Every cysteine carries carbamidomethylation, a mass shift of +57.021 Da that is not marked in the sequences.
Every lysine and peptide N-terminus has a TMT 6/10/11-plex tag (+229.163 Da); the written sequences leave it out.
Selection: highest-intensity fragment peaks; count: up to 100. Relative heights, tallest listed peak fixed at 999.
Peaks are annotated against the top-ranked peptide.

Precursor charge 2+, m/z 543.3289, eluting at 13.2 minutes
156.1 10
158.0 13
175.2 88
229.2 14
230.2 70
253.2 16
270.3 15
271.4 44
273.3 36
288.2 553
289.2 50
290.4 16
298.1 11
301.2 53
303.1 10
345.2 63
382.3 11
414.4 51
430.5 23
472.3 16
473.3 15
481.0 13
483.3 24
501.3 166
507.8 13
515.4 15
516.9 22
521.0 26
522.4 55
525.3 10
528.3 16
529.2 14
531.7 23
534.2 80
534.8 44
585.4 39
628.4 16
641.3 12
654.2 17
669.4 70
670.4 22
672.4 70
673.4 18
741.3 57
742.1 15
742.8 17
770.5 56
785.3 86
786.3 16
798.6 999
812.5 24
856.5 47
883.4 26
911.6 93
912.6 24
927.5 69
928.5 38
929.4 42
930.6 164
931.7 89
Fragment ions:
* 175.2 = y1
* 288.2 = y2
* 585.4 = y5
* 672.4 = y6
* 785.3 = y7
* 301.2 = b1
* 414.4 = b2
* 501.3 = b3
* 669.4 = b5
* 798.6 = b6
* 911.6 = b7
* 483.3 = b3-H2O
* 273.3 = a1
* 770.5 = a6
* 534.2 = parent-H2O^2
* 670.4 = b5 M+1
* 673.4 = y6 M+1
* 786.3 = y7 M+1
* 912.6 = b7 M+1
Best candidate: ALSPAELR
Estimated confidence: 99%
Chemical formula: C45[13C]4H85N12[15N]O14
Monoisotopic mass: 1084.6443 Da
Precursor error: -1.0 ppm
Order not shown by the fragments: P4-A5

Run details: organism=Homo sapiens. Sample conditions: material: cells (streptavidin-enriched proximity-labeled proteins); genotype: doxycycline-inducible AT1R-APEX overexpression; extract: biotin-streptavidin enrichment; method: TMT multiplexed labeling, Orbitrap. The proteins had been digested by trypsin. Fragmentation used: CID. MS2 resolution: low (0.5 m/z tolerance).